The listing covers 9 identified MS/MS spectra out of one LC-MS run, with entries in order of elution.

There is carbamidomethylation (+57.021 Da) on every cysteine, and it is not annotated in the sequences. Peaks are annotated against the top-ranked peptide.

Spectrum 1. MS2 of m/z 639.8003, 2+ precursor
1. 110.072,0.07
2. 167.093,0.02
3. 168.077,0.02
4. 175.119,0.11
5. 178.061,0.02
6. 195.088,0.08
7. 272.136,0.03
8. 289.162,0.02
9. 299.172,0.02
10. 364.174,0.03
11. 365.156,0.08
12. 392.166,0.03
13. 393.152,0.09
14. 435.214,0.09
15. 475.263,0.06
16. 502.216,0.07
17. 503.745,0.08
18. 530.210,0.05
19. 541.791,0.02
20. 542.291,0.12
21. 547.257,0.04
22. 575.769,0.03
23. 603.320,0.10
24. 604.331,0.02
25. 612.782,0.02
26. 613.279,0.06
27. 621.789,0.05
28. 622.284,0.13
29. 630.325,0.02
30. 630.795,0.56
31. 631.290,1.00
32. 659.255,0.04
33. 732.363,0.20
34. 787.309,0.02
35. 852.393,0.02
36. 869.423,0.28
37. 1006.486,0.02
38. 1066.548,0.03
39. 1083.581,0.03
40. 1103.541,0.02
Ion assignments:
* 175.119 = y1 +R
* 289.162 = y2 +N
* 475.263 = y4 +SV
* 603.320 = y5 +Q
* 732.363 = y6 +E
* 869.423 = y7 +H
* 435.214 = y7++
* 1006.486 = y8 +H
* 503.745 = y8++
* 547.257 = y9++ +S
* 575.769 = y10++ +G
* 272.136 = y2-NH3
* 852.393 = y7-NH3
* 168.077 = b2-H2O
* 392.166 = b4-H2O
* 393.152 = b4-NH3
* 530.210 = b5-NH3
* 659.255 = b6-NH3
* 787.309 = b7-NH3
* 630.795 = precursor-H2O++
* 631.290 = precursor-NH3++
* 110.072 = imm. H
Proposed peptide: QGSHHEQSVNR, probability 99%
Calculated mass: 1277.5861 Da | Mass error: -0.0 ppm | Share of listed intensity explained: 78% | From protein: Filaggrin (FLG, P20930)

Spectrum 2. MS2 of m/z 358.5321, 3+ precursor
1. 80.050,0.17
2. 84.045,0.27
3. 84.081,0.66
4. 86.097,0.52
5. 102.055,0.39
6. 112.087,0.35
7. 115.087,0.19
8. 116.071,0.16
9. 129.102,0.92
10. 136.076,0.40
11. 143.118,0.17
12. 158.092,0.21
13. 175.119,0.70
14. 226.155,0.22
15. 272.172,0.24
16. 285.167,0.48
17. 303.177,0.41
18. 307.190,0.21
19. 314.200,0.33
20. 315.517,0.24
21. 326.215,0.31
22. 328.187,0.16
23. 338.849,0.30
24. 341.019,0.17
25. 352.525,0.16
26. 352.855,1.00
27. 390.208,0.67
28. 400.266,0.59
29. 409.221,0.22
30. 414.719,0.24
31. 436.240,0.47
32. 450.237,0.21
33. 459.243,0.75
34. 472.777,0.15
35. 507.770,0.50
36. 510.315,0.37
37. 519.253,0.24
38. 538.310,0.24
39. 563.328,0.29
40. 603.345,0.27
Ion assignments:
* 175.119 = y1 +R
* 303.177 = y3 +GA
* 390.208 = y4 +S
* 519.253 = y5 +E
* 459.243 = y8++ +IRE
* 414.719 = b7++
* 450.237 = b8++ +A
* 158.092 = y1-NH3
* 285.167 = y3-H2O
* 538.310 = b4-NH3
* 352.525 = precursor-H2O+++
* 352.855 = precursor-NH3+++
* 84.045 = imm. E-H2O
* 86.097 = imm. L/I
* 102.055 = imm. E
* 112.087 = imm. R-NH3
Proposed peptide: RIREESGAR, probability 99%
Calculated mass: 1072.5738 Da | Mass error: +0.7 ppm | Share of listed intensity explained: 47% | From protein: Poly(rC)-binding protein 1 (PCBP1, Q15365)

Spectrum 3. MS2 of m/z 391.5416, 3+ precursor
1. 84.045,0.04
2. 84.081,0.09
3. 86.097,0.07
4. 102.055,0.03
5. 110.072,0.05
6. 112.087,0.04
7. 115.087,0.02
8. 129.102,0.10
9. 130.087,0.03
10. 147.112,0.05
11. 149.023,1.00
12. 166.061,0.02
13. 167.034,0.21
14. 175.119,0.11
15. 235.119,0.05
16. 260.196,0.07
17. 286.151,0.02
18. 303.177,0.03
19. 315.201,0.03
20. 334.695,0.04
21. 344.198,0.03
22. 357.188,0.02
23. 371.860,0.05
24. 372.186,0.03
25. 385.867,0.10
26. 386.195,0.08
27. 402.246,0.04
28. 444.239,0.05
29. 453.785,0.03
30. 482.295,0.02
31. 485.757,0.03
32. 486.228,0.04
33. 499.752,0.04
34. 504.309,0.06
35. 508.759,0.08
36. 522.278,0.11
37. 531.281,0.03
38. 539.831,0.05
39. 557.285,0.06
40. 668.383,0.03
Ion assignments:
* 175.119 = y1 +R
* 303.177 = y2 +Q
* 402.246 = y3 +V
* 344.198 = y5++ +RE
* 444.239 = y7++ +AE
* 508.759 = y8++ +E
* 286.151 = b2 +RE
* 357.188 = b3 +A
* 486.228 = b4 +E
* 386.195 = b6++ +RE
* 499.752 = b8++ +VQ
* 385.867 = precursor-NH3+++
* 84.045 = imm. E-H2O
* 102.055 = imm. E
* 112.087 = imm. R-NH3
Proposed peptide: REAEREVQR, probability 99%
Calculated mass: 1171.6058 Da | Mass error: -2.4 ppm | Share of listed intensity explained: 24% | From protein: Periplakin (PPL, O60437)

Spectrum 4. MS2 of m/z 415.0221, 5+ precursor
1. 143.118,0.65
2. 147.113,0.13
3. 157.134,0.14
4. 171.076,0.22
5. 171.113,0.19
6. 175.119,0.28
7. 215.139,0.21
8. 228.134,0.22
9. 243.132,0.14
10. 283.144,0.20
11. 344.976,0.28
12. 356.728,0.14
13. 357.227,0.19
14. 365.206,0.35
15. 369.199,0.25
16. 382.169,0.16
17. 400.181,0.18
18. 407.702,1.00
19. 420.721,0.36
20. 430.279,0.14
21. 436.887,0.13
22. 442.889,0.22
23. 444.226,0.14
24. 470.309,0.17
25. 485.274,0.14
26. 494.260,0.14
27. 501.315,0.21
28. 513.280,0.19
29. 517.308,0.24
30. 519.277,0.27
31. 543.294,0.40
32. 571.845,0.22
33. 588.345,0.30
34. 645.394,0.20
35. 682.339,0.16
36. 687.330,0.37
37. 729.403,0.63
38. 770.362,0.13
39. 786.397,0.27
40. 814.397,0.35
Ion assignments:
* 147.113 = y1 +K
* 729.403 = y6
* 365.206 = y6++
* 543.294 = y10++
* 687.330 = b7
* 786.397 = b8 +V
* 444.226 = b9++ +T
* 420.721 = y7-H2O++
* 228.134 = int. GGL
Proposed peptide: VGGKESEVTVGGLEPGHKYK, probability 90%
Calculated mass: 2070.0746 Da | Mass error: -0.2 ppm | Share of listed intensity explained: 28% | From protein: Tenascin-X (TNXB, P22105)

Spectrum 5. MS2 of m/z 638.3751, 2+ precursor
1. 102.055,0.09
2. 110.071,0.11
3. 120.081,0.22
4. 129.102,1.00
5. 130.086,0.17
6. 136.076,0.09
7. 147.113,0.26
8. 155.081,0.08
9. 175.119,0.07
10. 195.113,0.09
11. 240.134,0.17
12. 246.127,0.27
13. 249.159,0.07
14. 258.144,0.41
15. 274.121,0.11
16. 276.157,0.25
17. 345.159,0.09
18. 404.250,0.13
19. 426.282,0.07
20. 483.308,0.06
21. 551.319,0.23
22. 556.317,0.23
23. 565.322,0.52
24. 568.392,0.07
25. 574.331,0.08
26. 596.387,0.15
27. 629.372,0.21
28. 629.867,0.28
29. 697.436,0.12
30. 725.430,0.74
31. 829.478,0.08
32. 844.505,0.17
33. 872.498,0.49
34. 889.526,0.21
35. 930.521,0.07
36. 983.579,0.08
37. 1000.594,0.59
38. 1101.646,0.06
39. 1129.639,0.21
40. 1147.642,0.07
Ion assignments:
* 147.113 = y1 +K
* 276.157 = y2 +E
* 404.250 = y3 +K
* 551.319 = y4 +F
* 426.282 = b4
* 483.308 = b5 +G
* 596.387 = b6 +I
* 725.430 = b7 +E
* 872.498 = b8 +F
* 1000.594 = b9 +K
* 1129.639 = b10 +E
* 565.322 = b10++
* 129.102 = y1-H2O
* 130.086 = y1-NH3
* 258.144 = y2-H2O
* 556.317 = b10-H2O++
* 568.392 = a6
* 697.436 = a7
* 844.505 = a8
* 1101.646 = a10
* 629.372 = precursor-H2O++
* 629.867 = precursor-NH3++
* 102.055 = imm. E
* 120.081 = imm. F
Proposed peptide: RGLVGIEFKEK, probability 99%
Calculated mass: 1274.7347 Da | Mass error: +0.8 ppm | Share of listed intensity explained: 79% | From protein: Desmoplakin (DSP, P15924)

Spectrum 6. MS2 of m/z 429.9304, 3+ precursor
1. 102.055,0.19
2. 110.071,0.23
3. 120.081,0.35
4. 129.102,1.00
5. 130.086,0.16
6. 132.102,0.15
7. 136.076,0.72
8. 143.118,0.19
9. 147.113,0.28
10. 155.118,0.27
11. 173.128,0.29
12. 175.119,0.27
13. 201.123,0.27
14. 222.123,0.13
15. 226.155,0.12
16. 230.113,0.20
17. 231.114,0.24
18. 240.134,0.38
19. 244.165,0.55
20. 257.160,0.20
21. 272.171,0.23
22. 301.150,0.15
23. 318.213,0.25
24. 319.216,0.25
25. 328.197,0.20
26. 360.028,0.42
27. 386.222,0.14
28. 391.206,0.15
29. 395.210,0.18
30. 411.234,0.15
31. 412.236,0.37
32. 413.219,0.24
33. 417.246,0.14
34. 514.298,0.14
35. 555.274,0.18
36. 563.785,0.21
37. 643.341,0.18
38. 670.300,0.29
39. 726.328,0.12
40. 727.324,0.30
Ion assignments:
* 147.113 = y1 +K
* 244.165 = y2 +P
* 328.197 = b5++
* 129.102 = y1-H2O
* 130.086 = y1-NH3
* 226.155 = y2-H2O
* 514.298 = b8-NH3++
* 102.055 = imm. E
* 136.076 = imm. Y
Proposed peptide: KRQLELYLPK, probability 90%
Calculated mass: 1286.7711 Da | Mass error: -1.3 ppm | Share of listed intensity explained: 32% | From protein: Plasma serine protease inhibitor (SERPINA5, P05154)

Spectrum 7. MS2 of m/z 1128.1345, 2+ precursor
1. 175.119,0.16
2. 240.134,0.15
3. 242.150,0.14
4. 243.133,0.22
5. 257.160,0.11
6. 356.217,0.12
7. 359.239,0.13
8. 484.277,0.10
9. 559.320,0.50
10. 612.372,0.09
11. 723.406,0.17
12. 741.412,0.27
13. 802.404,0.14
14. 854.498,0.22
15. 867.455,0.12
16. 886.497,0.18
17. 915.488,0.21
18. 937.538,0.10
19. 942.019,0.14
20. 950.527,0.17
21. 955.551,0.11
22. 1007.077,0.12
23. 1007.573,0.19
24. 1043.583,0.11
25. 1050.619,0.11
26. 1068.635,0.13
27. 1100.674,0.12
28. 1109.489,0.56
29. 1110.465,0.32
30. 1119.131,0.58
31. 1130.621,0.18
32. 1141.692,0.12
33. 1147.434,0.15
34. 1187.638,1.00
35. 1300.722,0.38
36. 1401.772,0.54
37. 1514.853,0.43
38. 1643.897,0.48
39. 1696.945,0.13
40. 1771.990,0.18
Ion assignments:
* 175.119 = y1 +R
* 359.239 = y3 +IA
* 559.320 = y5 +AE
* 802.404 = y7 +QD
* 915.488 = y8 +L
* 1043.583 = y9 +K
* 1130.621 = y10 +S
* 1187.638 = y11 +G
* 1300.722 = y12 +I
* 1401.772 = y13 +T
* 1514.853 = y14 +L
* 1643.897 = y15 +E
* 1771.990 = y16 +K
* 886.497 = y16++
* 950.527 = y17++ +Q
* 1007.077 = y18++ +I
* 243.133 = b2 +EL
* 356.217 = b3 +I
* 484.277 = b4 +Q
* 612.372 = b5 +K
* 741.412 = b6 +E
* 854.498 = b7 +L
* 955.551 = b8 +T
* 1068.635 = b9 +I
* 1696.945 = b15
* 942.019 = y17-NH3++
* 723.406 = b6-H2O
* 937.538 = b8-H2O
* 1050.619 = b9-H2O
* 1119.131 = precursor-H2O++
* 242.150 = int. IQ
* 257.160 = int. QK
* 1007.573 = y18++ 13C
Proposed peptide: ELIQKELTIGSKLQDAEIAR, probability 99%
Calculated mass: 2254.2533 Da | Mass error: +0.5 ppm | Share of listed intensity explained: 84% | From protein: Protein S100-A6 (S100A6, P06703)

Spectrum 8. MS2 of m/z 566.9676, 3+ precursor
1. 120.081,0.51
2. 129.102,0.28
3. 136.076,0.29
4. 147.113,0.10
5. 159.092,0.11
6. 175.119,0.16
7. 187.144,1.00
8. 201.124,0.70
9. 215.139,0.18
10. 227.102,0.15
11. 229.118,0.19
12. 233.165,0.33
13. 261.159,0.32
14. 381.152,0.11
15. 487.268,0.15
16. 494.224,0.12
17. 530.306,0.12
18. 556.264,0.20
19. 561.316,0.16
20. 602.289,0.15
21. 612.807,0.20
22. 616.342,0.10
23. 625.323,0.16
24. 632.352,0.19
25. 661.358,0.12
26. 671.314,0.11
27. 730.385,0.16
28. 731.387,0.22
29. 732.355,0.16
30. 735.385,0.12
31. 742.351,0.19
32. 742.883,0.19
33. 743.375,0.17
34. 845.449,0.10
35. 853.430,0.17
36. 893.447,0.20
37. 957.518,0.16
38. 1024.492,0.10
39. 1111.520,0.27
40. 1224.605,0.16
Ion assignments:
* 175.119 = y1 +R
* 602.289 = y5
* 730.385 = y6 +K
* 893.447 = y7 +Y
* 1024.492 = y8 +M
* 1111.520 = y9 +S
* 556.264 = y9++
* 1224.605 = y10 +I
* 612.807 = y10++
* 742.883 = y12++ +FI
* 215.139 = b2 +TI
* 187.144 = a2
* 201.124 = int. IS
* 233.165 = int. IF-CO
* 261.159 = int. IF
* 494.224 = int. YKDS
* 120.081 = imm. F
* 136.076 = imm. Y
Proposed peptide: TIFIISMYKDSQPR, probability 99%
Calculated mass: 1697.8811 Da | Mass error: -0.1 ppm | Share of listed intensity explained: 61% | From protein: Interleukin-18 (IL18, Q14116)

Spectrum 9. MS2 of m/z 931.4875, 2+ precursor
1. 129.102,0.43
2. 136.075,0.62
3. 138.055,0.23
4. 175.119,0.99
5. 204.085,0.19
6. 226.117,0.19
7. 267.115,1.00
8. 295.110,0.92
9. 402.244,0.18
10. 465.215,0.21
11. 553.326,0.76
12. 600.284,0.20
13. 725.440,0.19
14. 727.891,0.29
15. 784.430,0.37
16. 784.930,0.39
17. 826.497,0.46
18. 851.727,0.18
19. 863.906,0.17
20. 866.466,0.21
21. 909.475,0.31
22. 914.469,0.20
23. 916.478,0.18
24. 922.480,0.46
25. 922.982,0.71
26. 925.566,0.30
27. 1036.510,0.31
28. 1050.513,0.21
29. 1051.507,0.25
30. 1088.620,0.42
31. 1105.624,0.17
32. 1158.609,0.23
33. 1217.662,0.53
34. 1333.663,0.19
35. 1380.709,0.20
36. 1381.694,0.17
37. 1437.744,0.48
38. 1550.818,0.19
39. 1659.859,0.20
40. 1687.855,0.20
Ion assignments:
* 175.119 = y1 +R
* 402.244 = y3 +NL
* 553.326 = y9++
* 727.891 = y12++ +GYE
* 784.430 = y13++ +L
* 295.110 = b2 +MY
* 465.215 = b4 +LG
* 1687.855 = b14
* 725.440 = y6-NH3
* 1088.620 = y9-NH3
* 1217.662 = y10-NH3
* 1437.744 = y12-NH3
* 1550.818 = y13-NH3
* 267.115 = a2
* 1659.859 = a14
* 922.480 = precursor-H2O++
* 136.075 = imm. Y
* 784.930 = y13++ 13C
* 922.982 = precursor-H2O++ 13C
Proposed peptide: MYLGYEYVTAIRNLR, probability 90%
Calculated mass: 1860.9556 Da | Mass error: +2.6 ppm | Share of listed intensity explained: 65% | From protein: Serotransferrin (TF, P02787)

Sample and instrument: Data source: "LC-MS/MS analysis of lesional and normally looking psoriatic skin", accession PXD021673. Species of origin: Homo sapiens. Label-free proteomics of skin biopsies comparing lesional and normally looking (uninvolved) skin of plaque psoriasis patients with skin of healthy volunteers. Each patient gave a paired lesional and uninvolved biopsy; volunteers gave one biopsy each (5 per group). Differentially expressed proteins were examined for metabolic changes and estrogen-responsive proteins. Recorded for this sample: material: healthy skin; clinical group: healthy volunteer. Proteins were proteolysed with trypsin. Spectra were acquired by HCD fragmentation; the instrument was Q Exactive.